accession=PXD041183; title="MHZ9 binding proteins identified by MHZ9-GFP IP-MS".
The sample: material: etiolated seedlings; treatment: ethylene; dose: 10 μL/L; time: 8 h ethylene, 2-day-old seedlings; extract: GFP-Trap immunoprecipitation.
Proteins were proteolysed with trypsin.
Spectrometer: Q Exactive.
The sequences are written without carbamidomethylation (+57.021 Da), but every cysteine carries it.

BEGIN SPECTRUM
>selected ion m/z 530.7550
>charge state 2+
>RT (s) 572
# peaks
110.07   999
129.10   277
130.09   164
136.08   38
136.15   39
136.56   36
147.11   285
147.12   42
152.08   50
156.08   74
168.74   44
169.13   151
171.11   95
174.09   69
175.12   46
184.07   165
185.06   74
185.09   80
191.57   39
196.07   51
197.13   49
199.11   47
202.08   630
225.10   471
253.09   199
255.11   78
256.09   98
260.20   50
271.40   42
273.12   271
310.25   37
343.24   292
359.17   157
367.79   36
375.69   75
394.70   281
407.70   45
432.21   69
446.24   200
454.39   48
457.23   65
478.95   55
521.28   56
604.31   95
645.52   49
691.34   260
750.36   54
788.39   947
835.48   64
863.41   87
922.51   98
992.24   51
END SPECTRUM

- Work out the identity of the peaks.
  [(174.09, "a2+"), (175.12, "y1+"), (184.07, "b2-H2O+"), (185.06, "b2-NH3+"), (185.09, "internal PS"), (202.08, "b2+"), (255.11, "b3-H2O+"), (256.09, "b3-NH3+"), (273.12, "b3+"), (394.70, "y8++"), (446.24, "y4+"), (604.31, "y6+"), (691.34, "y7+"), (788.39, "y8+")]

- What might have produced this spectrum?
  NSAPSSAPSSR
ID confidence: very high
Runners-up: -

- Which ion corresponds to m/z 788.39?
  The peak at m/z 788.39 comes from y8+, that is, the last 8 residues (PSSAPSSR), charge 1+.